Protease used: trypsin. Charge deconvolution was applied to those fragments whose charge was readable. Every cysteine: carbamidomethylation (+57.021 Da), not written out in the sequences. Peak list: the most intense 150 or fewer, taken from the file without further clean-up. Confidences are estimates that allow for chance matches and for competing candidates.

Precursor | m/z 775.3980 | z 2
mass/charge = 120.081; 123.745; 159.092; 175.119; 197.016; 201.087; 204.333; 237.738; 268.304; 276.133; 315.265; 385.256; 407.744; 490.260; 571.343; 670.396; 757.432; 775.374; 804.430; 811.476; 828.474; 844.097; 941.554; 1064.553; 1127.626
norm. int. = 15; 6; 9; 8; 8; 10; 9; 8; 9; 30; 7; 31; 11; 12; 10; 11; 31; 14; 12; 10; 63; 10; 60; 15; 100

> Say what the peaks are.
175.119 y1 +R, 385.256 y3 +PI, 571.343 y4 +W, 670.396 y5 +V, 757.432 y6 +S, 828.474 y7 +A, 941.554 y8 +I, 1127.626 y10 +GE, 276.133 b3 +AGF, 120.081 immonium F, 159.092 immonium W

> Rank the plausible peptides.
AGFM[Oxidation]GEIASVWPIR [strong, 95%] or AGFM[Oxidation]GEIASVWPLR [very weak, 5%]
Mass alone cannot separate the I and L versions.

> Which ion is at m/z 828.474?
m/z: 828.474 | Ion: y7 | Description: the last 7 residues (ASVWPIR), charge 1+